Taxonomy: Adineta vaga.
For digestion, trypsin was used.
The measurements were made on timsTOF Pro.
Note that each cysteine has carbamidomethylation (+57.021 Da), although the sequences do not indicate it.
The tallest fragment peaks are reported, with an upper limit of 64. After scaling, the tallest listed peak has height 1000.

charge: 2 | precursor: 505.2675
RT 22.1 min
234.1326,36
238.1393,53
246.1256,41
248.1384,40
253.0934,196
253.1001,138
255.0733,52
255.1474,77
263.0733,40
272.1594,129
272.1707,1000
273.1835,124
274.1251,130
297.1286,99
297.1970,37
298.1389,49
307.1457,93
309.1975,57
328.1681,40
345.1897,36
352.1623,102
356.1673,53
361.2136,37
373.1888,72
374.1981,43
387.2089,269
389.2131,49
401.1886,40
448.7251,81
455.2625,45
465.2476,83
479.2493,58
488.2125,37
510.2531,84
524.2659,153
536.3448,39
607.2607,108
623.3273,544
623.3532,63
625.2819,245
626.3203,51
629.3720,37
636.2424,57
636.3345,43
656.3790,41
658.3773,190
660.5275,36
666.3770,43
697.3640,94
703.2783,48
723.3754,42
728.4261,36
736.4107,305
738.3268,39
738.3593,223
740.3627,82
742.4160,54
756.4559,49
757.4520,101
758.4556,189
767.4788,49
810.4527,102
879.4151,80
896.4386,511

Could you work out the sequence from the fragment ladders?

Precursor record: m/z 505.2675 | charge 2+ | neutral mass 1008.520 Da.

y series (read from the C-terminus; start 19.018, water plus a proton):
y2 272.1707: +253.1529 = a gap that could be P + R
y4 524.2659: +252.0952 = a gap that could be D + H
y6 736.4107: +212.1448 = a gap that could be L/I + V
y7 896.4386: +160.0279 = C(+57.02)
Whole peptide (MH+) minus the last y ion: 113.09 = L/I

Reading from the N-terminal end, the b series starts at a proton (1.007):
b2 274.1251: +273.1178 = a gap that could be C(+57.02) + L/I, or S + W
b3 387.2089: +113.0838 = L/I
b5 623.3273: +236.1184 = a gap that could be H + V
b6 738.3593: +115.0320 = D
What is left from the last b ion to MH+ less water: 253.16 = a gap that could be P + R

Given the precursor mass, the b ion at 387.2089 and the y ion at 524.2659 break bonds that are 99.06 apart: V
Given the precursor mass, the b ion at 623.3273 and the y ion at 524.2659 break bonds that are 137.06 apart: H

Putting the steps together: LCLVHD{253.1529}. This is not a full sequence. L is written for L/I.

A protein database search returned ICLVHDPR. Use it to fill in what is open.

253.1529: PR, 253.154 by calculation
Its calculated mass is 1008.517 Da, and the precursor gives 1008.520.

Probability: 99%
Matched peaks:
| m/z | ion |
|---|---|
| 272.1707 | y2 |
| 524.2659 | y4 |
| 736.4107 | y6 |
| 896.4386 | y7 |
| 448.7251 | y7++ |
| 274.1251 | b2 |
| 387.2089 | b3 |
| 623.3273 | b5 |
| 738.3593 | b6 |
| 255.1474 | y2-NH3 |
| 879.4151 | y7-NH3 |
| 246.1256 | a2 |
| 253.0934 | HD internal |
| 352.1623 | VHD internal |
| 373.1888 | CLV internal |
| 465.2476 | LVHD internal |
| 510.2531 | CLVH internal |